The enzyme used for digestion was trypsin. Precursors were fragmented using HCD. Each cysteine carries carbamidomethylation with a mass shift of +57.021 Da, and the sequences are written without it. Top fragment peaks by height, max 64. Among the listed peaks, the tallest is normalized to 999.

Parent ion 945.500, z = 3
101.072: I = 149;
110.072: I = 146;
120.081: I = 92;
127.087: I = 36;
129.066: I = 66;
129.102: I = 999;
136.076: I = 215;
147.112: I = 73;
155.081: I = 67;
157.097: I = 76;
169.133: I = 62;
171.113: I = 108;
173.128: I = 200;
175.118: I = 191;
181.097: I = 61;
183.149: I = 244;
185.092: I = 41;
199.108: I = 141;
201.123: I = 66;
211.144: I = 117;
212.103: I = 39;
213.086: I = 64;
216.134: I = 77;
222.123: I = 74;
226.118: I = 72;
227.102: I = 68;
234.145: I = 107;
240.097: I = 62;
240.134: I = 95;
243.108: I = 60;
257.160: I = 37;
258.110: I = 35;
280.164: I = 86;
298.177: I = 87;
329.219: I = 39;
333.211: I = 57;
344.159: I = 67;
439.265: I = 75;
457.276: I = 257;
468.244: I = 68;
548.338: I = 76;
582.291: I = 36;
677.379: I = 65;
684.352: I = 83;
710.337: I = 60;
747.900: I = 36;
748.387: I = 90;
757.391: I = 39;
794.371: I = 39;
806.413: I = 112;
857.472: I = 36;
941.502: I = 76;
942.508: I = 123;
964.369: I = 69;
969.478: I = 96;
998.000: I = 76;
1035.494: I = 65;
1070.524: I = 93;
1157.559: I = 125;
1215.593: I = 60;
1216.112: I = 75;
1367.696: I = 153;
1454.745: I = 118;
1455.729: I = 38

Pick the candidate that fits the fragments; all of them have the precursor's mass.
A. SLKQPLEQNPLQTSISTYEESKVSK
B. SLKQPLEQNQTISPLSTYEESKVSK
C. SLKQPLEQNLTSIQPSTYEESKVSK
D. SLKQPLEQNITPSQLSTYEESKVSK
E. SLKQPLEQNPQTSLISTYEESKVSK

Choice B, SLKQPLEQNQTISPLSTYEESKVSK.

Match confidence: near certain, 99%
Annotation:
- 129.102: y1-H2O
- 457.276: b4
- 136.076: imm. Y
- 173.128: a2
- 1367.696: y12
- 101.072: imm. Q
- 1157.559: y10
- 1454.745: y13
- 806.413: y7
- 234.145: y2
- 969.478: y8
- 1070.524: y9
- 298.177: int ISP
- 280.164: int ISP-H2O
- 684.352: y12²⁺
- 216.134: y2-H2O
- 548.338: y5
- 439.265: b4-H2O
- 147.112: y1
- 468.244: int QPLE
- 201.123: b2
- 677.379: y6
- 333.211: y3
- 329.219: b3